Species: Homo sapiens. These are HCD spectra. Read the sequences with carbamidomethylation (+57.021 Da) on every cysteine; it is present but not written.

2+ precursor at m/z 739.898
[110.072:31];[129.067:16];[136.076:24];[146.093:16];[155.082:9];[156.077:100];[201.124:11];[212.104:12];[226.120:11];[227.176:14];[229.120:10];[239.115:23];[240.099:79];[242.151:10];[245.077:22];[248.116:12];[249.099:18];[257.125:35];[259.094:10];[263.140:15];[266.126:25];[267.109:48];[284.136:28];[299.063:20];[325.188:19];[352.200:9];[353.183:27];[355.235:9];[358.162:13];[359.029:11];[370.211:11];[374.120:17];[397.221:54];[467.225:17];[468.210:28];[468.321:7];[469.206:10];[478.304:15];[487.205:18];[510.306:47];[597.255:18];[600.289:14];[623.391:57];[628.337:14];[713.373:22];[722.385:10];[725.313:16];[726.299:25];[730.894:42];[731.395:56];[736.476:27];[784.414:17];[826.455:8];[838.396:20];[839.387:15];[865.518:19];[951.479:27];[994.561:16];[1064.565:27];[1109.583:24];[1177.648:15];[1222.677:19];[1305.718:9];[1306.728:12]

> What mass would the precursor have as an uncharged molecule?
It is 1477.781 Da, since (m/z − 1.00728) × 2 gives that value.

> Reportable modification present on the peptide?
Yes. Modification list: deamidation on Q6.

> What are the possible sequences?
QQLDEQ[Deamidated]ILLLQH (very high)

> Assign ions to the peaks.
110.072 [immonium H], 156.077 [y_1], 201.124 [int(LD-CO)], 227.176 [int(IL)], 229.120 [int(LD)], 239.115 [b_2-H2O], 240.099 [b_2-NH3], 242.151 [int(QL)], 245.077 [int(DE)], 257.125 [b_2], 259.094 [int(EQ[Deamidated])], 266.126 [y_2-H2O], 267.109 [y_2-NH3], 284.136 [y_2], 352.200 [b_3-H2O], 353.183 [b_3-NH3], 355.235 [int(LLQ)], 358.162 [int(LDE)], 370.211 [b_3], 374.120 [int(DEQ[Deamidated])], 397.221 [y_3], 467.225 [b_4-H2O], 468.210 [b_4-NH3], 468.321 [int(LLLQ)], 487.205 [int(LDEQ[Deamidated])], 510.306 [y_4], 597.255 [b_5-NH3], 623.391 [y_5], 725.313 [b_6-H2O], 726.299 [b_6-NH3], 730.894 [precursor-H2O++], 731.395 [precursor-H2O++ M+1], 736.476 [y_6], 838.396 [b_7-H2O], 839.387 [b_7-NH3], 865.518 [y_7], 951.479 [b_8-H2O], 994.561 [y_8], 1064.565 [b_9-H2O], 1109.583 [y_9], 1177.648 [b_10-H2O], 1222.677 [y_10], 1305.718 [b_11-H2O], 1306.728 [b_11-H2O M+1]